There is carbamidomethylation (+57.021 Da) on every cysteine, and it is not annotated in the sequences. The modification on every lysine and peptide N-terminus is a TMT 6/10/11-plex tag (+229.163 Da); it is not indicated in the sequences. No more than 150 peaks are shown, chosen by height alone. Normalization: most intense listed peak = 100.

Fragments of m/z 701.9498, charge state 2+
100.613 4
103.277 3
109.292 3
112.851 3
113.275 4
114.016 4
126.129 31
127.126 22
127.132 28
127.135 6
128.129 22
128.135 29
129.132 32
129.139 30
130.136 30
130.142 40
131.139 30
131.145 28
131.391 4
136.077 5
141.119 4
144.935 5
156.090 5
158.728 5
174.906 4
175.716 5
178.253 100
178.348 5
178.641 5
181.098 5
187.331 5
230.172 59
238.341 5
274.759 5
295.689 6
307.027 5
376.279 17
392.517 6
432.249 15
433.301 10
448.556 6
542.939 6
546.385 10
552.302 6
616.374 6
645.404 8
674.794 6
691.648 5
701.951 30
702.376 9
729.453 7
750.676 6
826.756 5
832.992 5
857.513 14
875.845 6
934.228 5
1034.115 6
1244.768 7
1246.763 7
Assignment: W(ox)ALLQLGK (90%)
Mods: oxidation on W1
Precursor mass error: +7.2 ppm
Backbone bonds with an ion: 6 of 7
Precursor neutral mass: 1401.885 Da
Labelled peaks: 376.279 [y1], 433.301 [y2], 546.385 [y3], 432.249 [b1], 616.374 [b3], 729.453 [b4], 857.513 [b5], 701.951 [prec 2+], 230.172 [whole tag], 126.129 [reporter ion], 127.126 [reporter ion], 127.132 [reporter ion], 127.135 [reporter ion], 128.129 [reporter ion], 128.135 [reporter ion], 129.132 [reporter ion], 129.139 [reporter ion], 130.136 [reporter ion], 130.142 [reporter ion], 131.139 [reporter ion], 131.145 [reporter ion]

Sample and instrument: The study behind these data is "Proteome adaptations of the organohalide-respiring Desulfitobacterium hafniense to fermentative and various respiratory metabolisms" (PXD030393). This sample is of Desulfitobacterium hafniense DCB-2 origin. Conditions of this sample: strain: DCB-2; material: cells; extract: OFF-Gel peptide fraction; fraction: 12. For digestion, trypsin was used. Spectra were recorded on Orbitrap Fusion Lumos using HCD fragmentation.